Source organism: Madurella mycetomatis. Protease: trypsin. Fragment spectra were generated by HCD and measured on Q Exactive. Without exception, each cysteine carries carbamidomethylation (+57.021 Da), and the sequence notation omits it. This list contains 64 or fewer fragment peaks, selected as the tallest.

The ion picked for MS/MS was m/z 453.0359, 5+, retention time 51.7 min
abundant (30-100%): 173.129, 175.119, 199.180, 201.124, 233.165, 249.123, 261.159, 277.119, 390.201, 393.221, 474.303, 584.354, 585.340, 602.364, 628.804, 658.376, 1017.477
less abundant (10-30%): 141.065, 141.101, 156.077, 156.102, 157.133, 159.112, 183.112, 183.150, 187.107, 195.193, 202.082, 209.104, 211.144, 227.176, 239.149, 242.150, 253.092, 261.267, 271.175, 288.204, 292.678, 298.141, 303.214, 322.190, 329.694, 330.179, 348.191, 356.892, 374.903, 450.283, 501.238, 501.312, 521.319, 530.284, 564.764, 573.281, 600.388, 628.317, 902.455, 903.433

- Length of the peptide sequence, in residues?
  Number of residues: 19.

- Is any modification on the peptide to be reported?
  No, none to report.

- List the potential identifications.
  IFEVSLADLQKDEDHAFRK
Conf.: very high
Close rivals: n/a

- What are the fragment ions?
  a2 233.17; b2 261.16; y2 303.21; y5^2 329.69; b3 390.20; y3 450.28; y4 521.32; y9^2 573.28; y10-H2O^2 628.32; y10-NH3^2 628.80; y5 658.38; y7 902.46; y8 1017.48

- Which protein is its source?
  Small ribosomal subunit protein eS1 (RPS1, A0A175WDK0), residues 65 to 83.

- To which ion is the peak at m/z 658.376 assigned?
  Peak at m/z 658.376, assigned y5: the last 5 residues (HAFRK), charge 1+.

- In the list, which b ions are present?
  b2 and b3.